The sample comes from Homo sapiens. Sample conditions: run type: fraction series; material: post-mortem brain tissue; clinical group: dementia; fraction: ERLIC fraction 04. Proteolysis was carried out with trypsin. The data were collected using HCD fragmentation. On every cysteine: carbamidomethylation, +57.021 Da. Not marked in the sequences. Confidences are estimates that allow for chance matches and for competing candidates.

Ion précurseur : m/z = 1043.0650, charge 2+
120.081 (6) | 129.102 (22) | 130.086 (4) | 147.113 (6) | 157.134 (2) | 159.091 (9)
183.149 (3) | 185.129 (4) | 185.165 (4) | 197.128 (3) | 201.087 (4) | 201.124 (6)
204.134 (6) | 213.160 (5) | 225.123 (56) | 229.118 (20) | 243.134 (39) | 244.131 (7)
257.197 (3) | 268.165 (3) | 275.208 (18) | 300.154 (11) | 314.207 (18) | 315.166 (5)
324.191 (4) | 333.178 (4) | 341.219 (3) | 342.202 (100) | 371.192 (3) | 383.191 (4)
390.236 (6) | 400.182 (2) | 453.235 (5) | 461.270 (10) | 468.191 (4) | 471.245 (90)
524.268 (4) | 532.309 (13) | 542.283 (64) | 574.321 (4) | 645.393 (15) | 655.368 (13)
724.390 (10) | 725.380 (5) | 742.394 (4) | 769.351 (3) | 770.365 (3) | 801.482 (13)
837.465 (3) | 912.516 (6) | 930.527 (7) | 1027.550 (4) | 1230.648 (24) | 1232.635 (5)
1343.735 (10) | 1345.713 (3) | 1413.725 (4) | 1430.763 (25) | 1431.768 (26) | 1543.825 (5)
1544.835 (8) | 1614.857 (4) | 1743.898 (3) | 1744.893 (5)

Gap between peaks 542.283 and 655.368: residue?
The gap equals 113.085 and corresponds to leucine or isoleucine (L/I), which has a residue mass of 113.084.

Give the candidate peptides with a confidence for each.
- [+42.0106]-SLVEAISLWNEGVLAADKK (prob. 99%)

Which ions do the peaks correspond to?
mz,ion
342.202,b3
471.245,b4
542.283,b5
225.123,b2-H2O
243.134,b2
1431.768,y13 isotope
1430.763,y13
1230.648,y11
129.102,y1-H2O
229.118,int(VE)
314.207,a3
275.208,y2
645.393,y6
532.309,y5
655.368,b6
801.482,y8
300.154,int(VEA)
1343.735,y12
461.270,y4
724.390,b7-H2O
159.091,W immonium
244.131,int(DK)
930.527,y9
201.124,int(IS)
147.113,y1
912.516,y9-H2O
390.236,y3
453.235,b4-H2O
213.160,int(LV)
315.166,int(ADK)
1413.725,y13-NH3
524.268,b5-H2O
742.394,b7
1027.550,y10-NH3
185.165,int(LV-CO)
130.086,y1-NH3
201.087,int(EA)
324.191,b3-H2O
185.129,int(AI)
837.465,b8-H2O
257.197,y2-H2O
341.219,int(GVLA)
371.192,int(LAAD)
157.134,int(AI-CO)
400.182,int(NEGV)

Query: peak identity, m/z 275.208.
What appears at m/z 275.208 is y2, namely the last 2 residues (KK), charge 1+.

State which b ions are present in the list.
b2, b3, b4, b5, b6 and b7.

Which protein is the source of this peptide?
Neutrophil cytosol factor 2 (NCF2, P19878), residues 2 to 20.

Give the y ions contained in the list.
y1, y2, y3, y4, y5, y6, y8, y9, y11, y12 and y13.